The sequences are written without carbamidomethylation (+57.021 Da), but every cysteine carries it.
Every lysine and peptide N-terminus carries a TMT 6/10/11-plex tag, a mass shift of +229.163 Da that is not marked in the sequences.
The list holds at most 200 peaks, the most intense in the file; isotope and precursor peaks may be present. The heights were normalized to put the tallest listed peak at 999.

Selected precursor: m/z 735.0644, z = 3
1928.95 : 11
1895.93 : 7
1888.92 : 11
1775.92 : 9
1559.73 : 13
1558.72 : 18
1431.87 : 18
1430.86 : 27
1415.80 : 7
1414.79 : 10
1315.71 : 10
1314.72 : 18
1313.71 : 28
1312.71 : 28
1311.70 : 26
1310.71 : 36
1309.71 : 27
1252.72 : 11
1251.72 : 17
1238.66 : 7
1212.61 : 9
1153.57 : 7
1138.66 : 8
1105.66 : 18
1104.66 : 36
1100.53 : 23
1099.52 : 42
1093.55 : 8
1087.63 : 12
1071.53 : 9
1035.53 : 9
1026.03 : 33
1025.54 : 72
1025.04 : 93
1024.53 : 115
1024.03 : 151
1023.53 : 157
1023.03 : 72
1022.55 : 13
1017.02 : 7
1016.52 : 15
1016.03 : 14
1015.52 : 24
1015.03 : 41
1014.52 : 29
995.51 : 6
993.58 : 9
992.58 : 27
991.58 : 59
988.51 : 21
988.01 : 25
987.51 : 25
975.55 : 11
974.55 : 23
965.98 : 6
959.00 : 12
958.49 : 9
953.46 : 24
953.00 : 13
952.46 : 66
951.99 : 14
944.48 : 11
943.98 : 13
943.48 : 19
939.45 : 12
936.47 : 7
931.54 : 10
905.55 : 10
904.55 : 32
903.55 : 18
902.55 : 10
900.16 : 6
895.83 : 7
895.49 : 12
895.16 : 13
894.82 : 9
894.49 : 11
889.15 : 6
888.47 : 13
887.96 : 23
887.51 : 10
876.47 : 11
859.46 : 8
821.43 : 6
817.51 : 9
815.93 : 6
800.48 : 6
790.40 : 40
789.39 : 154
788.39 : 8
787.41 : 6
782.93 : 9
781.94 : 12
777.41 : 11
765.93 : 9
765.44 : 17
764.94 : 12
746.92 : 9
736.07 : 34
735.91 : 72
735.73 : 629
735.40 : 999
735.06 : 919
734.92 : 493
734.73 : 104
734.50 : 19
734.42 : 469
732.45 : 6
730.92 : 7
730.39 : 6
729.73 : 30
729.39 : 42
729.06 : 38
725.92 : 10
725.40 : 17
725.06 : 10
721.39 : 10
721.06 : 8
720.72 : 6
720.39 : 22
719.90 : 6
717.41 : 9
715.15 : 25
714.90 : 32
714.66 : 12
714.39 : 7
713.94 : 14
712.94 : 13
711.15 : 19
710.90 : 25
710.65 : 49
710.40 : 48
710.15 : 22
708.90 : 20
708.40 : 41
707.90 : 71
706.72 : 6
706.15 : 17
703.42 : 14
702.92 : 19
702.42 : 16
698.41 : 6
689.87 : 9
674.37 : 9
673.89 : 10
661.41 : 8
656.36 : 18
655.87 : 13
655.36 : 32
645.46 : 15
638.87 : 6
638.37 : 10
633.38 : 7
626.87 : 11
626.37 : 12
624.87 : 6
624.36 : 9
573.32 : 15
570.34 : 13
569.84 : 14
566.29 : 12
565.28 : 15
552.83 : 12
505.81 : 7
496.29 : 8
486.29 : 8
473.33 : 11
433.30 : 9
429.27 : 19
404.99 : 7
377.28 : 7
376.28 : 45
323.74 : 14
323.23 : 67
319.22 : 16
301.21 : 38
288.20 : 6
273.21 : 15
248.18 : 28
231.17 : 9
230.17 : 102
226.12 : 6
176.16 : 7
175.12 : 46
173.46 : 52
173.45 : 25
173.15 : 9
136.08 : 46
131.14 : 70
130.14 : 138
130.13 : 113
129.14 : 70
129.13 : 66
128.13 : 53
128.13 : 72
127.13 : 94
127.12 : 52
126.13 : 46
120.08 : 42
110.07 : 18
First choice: AQGSTDYFLSSGDKIR
Certainty: 99%
Could also be: nothing close
Modified residues: only the fixed ones; Formula: C91[13C]8H157N23[15N]2O31; Precursor mass error: +1.2 ppm; Backbone bonds with an ion: 13 of 15; Source protein: Phytanoyl-CoA dioxygenase domain-containing protein 1 (PHYHD1, Q5SRE7); Residues: 63-78; Neutral mass: 2202.171 Da
Peak annotations:
  120.08 imm(F)
  126.13 reporter ion
  127.12 reporter ion
  127.13 reporter ion
  128.13 reporter ion
  128.13 reporter ion
  129.13 reporter ion
  129.14 reporter ion
  130.13 reporter ion
  130.14 reporter ion
  131.14 reporter ion
  136.08 imm(Y)
  175.12 y1
  230.17 intact tag
  231.17 intact tag iso1
  273.21 a1
  288.20 y2
  301.21 b1
  323.23 y3++
  323.74 y3++ iso1
  429.27 b2
  486.29 b3
  496.29 y7++
  552.83 y8++
  573.32 b4
  626.37 y9++
  626.87 y9++ iso1
  645.46 y3
  707.90 y10++
  708.40 y10++ iso1
  708.90 y10++ iso2
  729.06 precursor-H2O+++
  729.39 precursor-H2O+++ iso1
  729.73 precursor-H2O+++ iso2
  735.06 precursor+++
  735.40 precursor+++ iso1
  735.73 precursor+++ iso2
  736.07 precursor+++ iso3
  789.39 b6
  790.40 b6 iso1
  800.48 y5-NH3
  815.93 y12++
  817.51 y5
  859.46 y13++
  887.51 y6-NH3
  887.96 y14++
  888.47 y14++ iso1
  904.55 y6
  905.55 y6 iso1
  943.48 y15-NH3++
  943.98 y15-NH3++ iso1
  944.48 y15-NH3++ iso2
  951.99 y15++
  952.46 b7
  953.46 b7 iso1
  958.49 b14++
  959.00 b14++ iso1
  974.55 y7-NH3
  975.55 y7-NH3 iso1
  991.58 y7
  992.58 y7 iso1
  993.58 y7 iso2
  1071.53 a8
  1087.63 y8-NH3
  1099.52 b8
  1100.53 b8 iso1
  1104.66 y8
  1105.66 y8 iso1
  1212.61 b9
  1251.72 y9
  1252.72 y9 iso1
  1414.79 y10
  1415.80 y10 iso1
  1558.72 b13
  1559.73 b13 iso1

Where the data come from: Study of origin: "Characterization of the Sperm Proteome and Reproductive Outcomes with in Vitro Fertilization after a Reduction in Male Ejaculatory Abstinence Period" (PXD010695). The sample derives from Homo sapiens. Digested with trypsin. Spectra were acquired by HCD fragmentation; the instrument was Orbitrap Fusion.